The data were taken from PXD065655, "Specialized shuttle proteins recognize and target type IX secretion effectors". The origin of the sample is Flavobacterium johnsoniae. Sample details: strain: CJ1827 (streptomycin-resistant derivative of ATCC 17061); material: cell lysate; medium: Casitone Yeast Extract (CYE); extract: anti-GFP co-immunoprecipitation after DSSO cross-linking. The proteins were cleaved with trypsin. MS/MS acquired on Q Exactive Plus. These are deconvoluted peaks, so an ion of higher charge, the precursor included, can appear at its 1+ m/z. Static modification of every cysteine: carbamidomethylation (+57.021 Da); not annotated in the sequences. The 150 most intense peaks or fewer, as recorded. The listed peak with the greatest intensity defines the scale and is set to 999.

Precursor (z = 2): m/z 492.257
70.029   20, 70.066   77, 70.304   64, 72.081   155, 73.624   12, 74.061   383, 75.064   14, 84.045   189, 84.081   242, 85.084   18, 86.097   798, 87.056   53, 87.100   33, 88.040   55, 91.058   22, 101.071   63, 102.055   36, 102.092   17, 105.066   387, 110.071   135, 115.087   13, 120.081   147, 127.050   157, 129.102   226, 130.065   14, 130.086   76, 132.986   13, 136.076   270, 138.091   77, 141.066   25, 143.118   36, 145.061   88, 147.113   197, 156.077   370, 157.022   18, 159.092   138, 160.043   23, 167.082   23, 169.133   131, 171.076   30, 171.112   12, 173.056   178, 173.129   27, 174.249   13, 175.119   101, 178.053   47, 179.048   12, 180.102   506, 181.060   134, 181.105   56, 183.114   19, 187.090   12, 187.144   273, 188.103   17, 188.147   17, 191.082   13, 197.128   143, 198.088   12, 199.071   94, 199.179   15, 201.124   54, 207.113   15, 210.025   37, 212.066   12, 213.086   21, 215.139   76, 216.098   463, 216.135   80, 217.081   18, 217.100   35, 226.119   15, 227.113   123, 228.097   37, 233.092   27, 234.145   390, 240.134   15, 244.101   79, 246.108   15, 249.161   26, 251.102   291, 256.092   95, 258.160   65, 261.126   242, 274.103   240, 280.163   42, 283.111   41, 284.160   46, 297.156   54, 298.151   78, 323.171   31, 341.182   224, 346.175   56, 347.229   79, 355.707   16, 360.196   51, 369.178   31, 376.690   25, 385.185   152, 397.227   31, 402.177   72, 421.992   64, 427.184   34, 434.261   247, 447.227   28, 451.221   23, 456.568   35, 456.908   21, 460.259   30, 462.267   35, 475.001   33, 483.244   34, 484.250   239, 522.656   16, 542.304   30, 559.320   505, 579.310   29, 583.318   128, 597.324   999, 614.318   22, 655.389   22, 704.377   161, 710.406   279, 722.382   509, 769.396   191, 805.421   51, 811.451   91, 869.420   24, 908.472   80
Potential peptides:
- GDTLYSISK | secure
Modifications: none | Molecular formula: C43H70N10O16 | Intensity explained: 38% | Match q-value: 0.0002
Ions assigned: 147.113 (y1), 234.145 (y2), 347.229 (y3), 434.261 (y4), 597.324 (y5), 710.406 (y6), 355.707 (y6²⁺), 811.451 (y7), 173.056 (b2), 274.103 (b3), 129.102 (y1-H2O), 130.086 (y1-NH3), 216.135 (y2-H2O), 579.310 (y5-H2O), 397.227 (y7-H2O²⁺), 908.472 (y8-H2O), 256.092 (b3-H2O), 369.178 (b4-H2O), 145.061 (a2), 246.108 (a3), 451.221 (YSIS internal), 74.061 (immonium T), 84.081 (immonium K-NH3), 86.097 (immonium L/I), 88.040 (immonium D), 136.076 (immonium Y), 75.064 (immonium T M+1), 85.084 (immonium K-NH3 M+1), 87.100 (immonium L/I M+1)